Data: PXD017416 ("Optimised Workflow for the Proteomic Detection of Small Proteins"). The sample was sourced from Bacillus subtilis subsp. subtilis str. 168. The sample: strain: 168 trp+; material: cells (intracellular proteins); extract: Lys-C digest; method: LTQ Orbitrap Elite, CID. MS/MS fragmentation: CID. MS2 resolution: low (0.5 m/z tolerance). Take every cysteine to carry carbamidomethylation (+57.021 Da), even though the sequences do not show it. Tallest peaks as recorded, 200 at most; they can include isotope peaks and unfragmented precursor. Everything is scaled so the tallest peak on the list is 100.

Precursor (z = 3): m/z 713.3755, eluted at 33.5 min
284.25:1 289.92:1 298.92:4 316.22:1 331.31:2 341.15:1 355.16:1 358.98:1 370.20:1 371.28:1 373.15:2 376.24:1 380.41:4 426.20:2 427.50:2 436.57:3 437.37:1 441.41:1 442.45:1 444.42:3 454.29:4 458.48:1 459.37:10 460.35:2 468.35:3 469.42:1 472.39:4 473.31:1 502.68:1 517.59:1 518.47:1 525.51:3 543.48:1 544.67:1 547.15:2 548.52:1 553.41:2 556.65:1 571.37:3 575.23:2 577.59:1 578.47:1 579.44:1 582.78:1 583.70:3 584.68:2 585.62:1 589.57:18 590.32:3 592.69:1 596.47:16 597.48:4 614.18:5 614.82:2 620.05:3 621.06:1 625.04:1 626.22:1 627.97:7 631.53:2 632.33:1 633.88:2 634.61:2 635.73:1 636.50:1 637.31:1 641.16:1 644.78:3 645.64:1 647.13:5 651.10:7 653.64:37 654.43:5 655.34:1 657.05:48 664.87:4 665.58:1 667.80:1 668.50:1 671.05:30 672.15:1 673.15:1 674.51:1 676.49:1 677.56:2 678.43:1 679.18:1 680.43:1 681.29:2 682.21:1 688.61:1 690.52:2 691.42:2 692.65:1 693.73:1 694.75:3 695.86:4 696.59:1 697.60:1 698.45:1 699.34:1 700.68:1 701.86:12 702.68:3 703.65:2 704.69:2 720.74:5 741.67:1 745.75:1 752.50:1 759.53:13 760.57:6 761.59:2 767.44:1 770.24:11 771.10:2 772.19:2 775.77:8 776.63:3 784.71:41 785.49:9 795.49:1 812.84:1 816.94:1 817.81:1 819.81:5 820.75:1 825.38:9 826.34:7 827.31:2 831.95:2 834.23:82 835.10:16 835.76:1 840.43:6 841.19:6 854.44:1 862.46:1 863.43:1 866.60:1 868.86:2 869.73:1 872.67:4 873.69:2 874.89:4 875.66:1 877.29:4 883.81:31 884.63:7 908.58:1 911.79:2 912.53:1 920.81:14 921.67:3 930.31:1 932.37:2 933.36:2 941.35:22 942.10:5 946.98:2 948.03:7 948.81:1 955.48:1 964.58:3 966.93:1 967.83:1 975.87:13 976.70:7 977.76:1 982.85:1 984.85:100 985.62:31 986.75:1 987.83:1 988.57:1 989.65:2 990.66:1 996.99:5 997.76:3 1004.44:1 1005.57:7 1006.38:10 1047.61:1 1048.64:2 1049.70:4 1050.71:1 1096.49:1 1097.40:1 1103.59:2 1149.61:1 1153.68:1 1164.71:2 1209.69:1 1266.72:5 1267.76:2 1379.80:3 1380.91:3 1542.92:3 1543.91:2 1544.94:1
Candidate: GISDVVFDRGGYLYHGRVK (prob. 0.99)
Intensity explained: 53%; Bonds covered: 11 of 18; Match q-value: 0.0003; Precursor neutral mass: 2137.105 Da; Residues the ladder does not order: G1-I2, F7-D8, R9-G11, G16-K19
Annotation:
373.15  b4+
454.29  b5-H2O+
459.37  y4+
460.35  y4+ 13C
472.39  b5+
473.31  b5+ 13C
571.37  b6+
589.57  y15+++
596.47  y5+
597.48  y5+ 13C
633.88  b12++
653.64  y11++
657.05  y17+++
701.86  y12-H2O++
759.53  y6+
760.57  y6+ 13C
784.71  y13++
825.38  y14-H2O++ or y14-NH3++
834.23  y14++
872.67  y7+
873.69  y7+ 13C
883.81  y15++
941.35  y16++
975.87  y17-H2O++
984.85  y17++
1103.59  b11+
1266.72  b12+
1267.76  b12+ 13C
1379.80  b13+
1542.92  b14+
1543.91  b14+ 13C